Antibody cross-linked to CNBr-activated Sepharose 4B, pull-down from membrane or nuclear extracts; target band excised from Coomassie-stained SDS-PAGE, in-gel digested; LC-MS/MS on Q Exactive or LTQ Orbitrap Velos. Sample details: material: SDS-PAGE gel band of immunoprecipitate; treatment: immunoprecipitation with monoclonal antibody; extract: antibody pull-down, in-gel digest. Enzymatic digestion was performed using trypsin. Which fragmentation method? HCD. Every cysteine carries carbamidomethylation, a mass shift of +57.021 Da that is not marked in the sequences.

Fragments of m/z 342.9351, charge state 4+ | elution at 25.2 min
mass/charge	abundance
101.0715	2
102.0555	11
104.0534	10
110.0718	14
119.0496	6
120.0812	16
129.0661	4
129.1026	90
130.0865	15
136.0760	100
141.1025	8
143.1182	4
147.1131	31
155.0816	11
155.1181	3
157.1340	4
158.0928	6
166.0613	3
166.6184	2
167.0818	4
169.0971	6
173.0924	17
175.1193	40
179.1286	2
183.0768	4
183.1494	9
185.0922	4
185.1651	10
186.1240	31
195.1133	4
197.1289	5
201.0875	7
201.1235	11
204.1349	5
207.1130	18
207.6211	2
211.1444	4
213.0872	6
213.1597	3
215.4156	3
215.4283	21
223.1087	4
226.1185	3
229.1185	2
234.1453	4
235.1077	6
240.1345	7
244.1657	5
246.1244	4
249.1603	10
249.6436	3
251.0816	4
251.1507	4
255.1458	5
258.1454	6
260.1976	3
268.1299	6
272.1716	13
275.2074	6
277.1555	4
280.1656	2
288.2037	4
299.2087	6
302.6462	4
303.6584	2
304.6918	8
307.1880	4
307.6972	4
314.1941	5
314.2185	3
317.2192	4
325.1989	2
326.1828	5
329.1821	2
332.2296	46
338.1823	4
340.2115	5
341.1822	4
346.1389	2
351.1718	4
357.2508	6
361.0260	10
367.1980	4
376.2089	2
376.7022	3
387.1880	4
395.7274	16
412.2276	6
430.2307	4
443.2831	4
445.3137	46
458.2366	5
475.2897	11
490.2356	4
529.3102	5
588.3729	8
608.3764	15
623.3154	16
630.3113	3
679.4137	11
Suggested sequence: MKETAEAYLGKK
Match confidence: high, 99%
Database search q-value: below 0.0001 | Measured neutral mass: 1367.711 Da | Order not shown by the fragments: M1-T4, A5-E6
Interpreted peaks: 147.1131 y1 | 275.2074 y2 | 332.2296 y3 | 166.6184 y3(2+) | 445.3137 y4 | 608.3764 y5 | 304.6918 y5(2+) | 679.4137 y6 | 340.2115 y6(2+) | 490.2356 b4 | 129.1026 y1-18 | 130.0865 y1-17 | 314.2185 y3-18 | 395.7274 y7-18(2+) | 299.2087 int. LGK | 430.2307 int. KETA | 102.0555 immonium E | 104.0534 immonium M | 136.0760 immonium Y